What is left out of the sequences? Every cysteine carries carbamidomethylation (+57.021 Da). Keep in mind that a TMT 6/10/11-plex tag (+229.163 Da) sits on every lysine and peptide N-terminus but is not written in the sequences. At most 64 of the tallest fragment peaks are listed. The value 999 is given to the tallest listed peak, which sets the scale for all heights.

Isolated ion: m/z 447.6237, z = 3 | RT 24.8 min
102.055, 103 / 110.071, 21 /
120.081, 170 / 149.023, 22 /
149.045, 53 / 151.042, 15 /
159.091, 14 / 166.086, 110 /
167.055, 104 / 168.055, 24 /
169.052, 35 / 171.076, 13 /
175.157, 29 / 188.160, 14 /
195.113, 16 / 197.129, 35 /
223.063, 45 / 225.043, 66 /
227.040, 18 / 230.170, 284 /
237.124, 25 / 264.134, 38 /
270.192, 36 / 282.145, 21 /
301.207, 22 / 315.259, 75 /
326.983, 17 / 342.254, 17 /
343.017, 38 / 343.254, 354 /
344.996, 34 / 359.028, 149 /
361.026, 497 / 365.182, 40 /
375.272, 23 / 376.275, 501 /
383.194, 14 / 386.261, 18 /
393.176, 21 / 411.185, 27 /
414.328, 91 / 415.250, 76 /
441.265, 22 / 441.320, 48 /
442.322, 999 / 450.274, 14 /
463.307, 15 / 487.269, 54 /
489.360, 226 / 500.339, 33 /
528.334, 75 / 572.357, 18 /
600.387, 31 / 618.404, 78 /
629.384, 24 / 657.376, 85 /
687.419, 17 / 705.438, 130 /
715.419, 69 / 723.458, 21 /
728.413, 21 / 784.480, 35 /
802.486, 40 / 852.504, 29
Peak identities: b2 442.322, y1 376.275, b1 343.254, intact tag 230.170, y2 489.360, y4 705.438, imm. E 102.055, a2 414.328, y3 618.404, a1 315.259, y5 802.486, int PPS-H2O 264.134, y5-H2O 784.480, int VP 197.129, y3-H2O 600.387, b6 852.504, int PPSE 411.185, y6-H2O++ 441.265, b5 723.458, int PPS 282.145, y4-H2O 687.419, int PP 195.113, y6++ 450.274
Proposed peptide: LVPPSELK (confident)
Modified residues: only the fixed ones
Formula: C57[13C]8H111N11[15N]2O16
Monoisotopic mass: 1339.8481 Da
Mass error: +0.9 ppm
Cleavages seen: 7 of 7
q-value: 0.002
Neutral mass: 1339.849 Da
Specificity: one end was not made by the enzyme

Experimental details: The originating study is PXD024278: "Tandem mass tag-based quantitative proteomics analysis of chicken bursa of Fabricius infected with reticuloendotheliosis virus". The sample derives from Gallus gallus. The protease here was trypsin. Peptides were fragmented with HCD and the spectra were recorded on Q Exactive Plus.